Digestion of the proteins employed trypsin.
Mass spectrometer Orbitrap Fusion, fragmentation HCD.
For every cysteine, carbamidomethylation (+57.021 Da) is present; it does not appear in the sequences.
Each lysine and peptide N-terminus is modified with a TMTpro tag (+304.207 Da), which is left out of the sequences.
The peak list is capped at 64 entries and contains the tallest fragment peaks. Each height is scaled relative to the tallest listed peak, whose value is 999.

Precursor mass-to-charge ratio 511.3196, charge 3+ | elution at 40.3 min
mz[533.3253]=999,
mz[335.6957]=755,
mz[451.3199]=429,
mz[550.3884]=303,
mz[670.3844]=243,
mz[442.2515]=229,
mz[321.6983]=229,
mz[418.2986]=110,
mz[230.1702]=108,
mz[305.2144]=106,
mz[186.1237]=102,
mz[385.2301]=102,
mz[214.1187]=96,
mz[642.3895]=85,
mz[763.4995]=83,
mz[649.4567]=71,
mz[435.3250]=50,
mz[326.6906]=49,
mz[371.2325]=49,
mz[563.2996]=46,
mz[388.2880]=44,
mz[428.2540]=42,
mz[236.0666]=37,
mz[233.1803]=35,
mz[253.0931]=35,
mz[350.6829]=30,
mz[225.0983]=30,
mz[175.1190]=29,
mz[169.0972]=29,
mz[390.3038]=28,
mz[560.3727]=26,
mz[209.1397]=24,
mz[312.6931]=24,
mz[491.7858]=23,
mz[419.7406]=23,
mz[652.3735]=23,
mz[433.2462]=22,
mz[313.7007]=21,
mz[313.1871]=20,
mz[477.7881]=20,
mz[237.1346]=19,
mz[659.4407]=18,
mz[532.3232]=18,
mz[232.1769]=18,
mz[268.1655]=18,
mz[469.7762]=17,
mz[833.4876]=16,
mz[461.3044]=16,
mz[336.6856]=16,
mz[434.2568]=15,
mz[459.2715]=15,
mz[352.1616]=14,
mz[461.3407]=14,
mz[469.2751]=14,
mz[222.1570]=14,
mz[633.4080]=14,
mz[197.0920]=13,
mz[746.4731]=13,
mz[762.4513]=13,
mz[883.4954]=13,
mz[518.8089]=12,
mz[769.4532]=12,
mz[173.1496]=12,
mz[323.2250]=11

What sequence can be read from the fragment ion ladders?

With a charge of 3+, the precursor at m/z 511.3196 amounts to 1530.937 Da as a neutral molecule.

y series, C-terminal end first, starting from the mass of water plus a proton (19.018):
y1 451.3199: +432.3021 = K(+304.21)
y2 550.3884: +99.0685 = V
y3 649.4567: +99.0683 = V
y4 763.4995: +114.0428 = N
From the end of the y ladder to the whole peptide (MH+): 768.44 = a gap, not read here

The b ladder begins at 1.007 (a proton) and is read from the N-terminus:
b1 418.2986: +417.2913 = L/I with the terminal +304.21
b2 533.3253: +115.0267 = D
b3 670.3844: +137.0591 = H
b4 769.4532: +99.0688 = V
b5 883.4954: +114.0422 = N
The last b ion falls 630.44 short of MH+ minus water, which corresponds to a gap, not read here

The matching sequence is LDHVNVVK, which has a calculated mass of 1530.938 Da. These steps cannot tell L from I.

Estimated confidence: firm, 99%
Ion assignments: {"y1 +K": 451.3199, "y2 +V": 550.3884, "y3 +V": 649.4567, "y4 +N": 763.4995, "b1 +L": 418.2986, "b2 +D": 533.3253, "b3 +H": 670.3844, "b3++": 335.6957, "b4 +V": 769.4532, "b4++": 385.2301, "b5 +N": 883.4954, "b5++": 442.2515, "b6++ +V": 491.7858, "y4-NH3": 746.4731, "b3-H2O": 652.3735, "b3-H2O++": 326.6906, "b5-H2O++": 433.2462, "a1": 390.3038, "a3": 642.3895, "internal VN-CO": 186.1237, "internal HV-CO": 209.1397, "internal VN": 214.1187, "internal DH-CO": 225.0983, "internal HV": 237.1346, "internal DH": 253.0931, "internal VNV": 313.1871, "internal DHV": 352.1616, "cleaved tag": 305.2144}